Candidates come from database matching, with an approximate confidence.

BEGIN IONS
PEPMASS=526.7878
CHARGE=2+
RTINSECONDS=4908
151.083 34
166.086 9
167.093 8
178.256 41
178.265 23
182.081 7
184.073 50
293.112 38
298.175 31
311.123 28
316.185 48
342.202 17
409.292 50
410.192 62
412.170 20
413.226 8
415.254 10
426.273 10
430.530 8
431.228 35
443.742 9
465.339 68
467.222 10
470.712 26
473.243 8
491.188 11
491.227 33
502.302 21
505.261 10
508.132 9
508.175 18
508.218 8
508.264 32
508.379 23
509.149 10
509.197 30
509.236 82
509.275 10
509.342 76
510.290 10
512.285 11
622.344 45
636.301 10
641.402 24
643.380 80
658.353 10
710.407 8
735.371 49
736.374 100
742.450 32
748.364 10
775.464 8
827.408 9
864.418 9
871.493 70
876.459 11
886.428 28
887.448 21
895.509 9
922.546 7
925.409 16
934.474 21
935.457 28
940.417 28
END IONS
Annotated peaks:
182.081 y1
293.112 y2-18
311.123 y2
342.202 internal LVE
410.192 y3
431.228 b4
505.261 y4-18
512.285 b5-18
622.344 y5
643.380 b6
742.450 b7
871.493 b8
Assignment: GPLYVLVEY, 0.50; or GPLYVIVEY, 0.50
These differ only by I and L, which have the same mass.
Precursor neutral mass: 1051.561 Da

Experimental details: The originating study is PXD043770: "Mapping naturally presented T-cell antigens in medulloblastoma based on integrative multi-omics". Organism of origin: Homo sapiens. These are peptides measured without any protease digest. Mass spectrometer: Orbitrap Fusion Lumos. Fragmentation method: CID.